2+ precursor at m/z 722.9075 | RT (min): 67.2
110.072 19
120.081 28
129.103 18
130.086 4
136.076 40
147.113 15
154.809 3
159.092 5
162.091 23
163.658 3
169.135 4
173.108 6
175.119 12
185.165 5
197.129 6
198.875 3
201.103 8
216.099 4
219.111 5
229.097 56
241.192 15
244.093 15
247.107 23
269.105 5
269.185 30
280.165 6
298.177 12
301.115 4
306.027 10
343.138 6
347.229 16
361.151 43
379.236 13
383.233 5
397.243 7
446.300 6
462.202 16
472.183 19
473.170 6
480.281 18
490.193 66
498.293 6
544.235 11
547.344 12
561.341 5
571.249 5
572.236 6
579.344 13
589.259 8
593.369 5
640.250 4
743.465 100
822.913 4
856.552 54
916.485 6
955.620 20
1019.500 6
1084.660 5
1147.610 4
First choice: [Acetyl]-FGNEVIPVTVTVK (low)
Measured neutral mass: 1443.800 Da
Assigned peaks:
120.081 immonium F
129.103 y1-H2O
130.086 y1-NH3
147.113 y1
162.091 a1
169.135 int. PV-CO
197.129 int. PV
216.099 int. NE-CO
219.111 a2
229.097 b2-H2O
244.093 int. NE
247.107 b2
280.165 int. PVT-H2O
298.177 int. PVT
301.115 int. GNE
343.138 b3-H2O
347.229 y3
361.151 b3
397.243 int. PVTV
446.300 y4
462.202 a4
472.183 b4-H2O
473.170 b4-NH3
490.193 b4
498.293 int. PVTVT
547.344 y5
571.249 b5-H2O
572.236 b5-NH3
589.259 b5
743.465 y7
856.552 y8
955.620 y9
1084.660 y10

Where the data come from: The sample originates from Homo sapiens. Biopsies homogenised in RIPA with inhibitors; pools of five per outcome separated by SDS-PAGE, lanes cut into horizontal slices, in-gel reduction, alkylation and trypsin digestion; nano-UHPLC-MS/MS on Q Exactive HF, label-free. The sample was digested using trypsin. Instrument of acquisition: Q Exactive HF.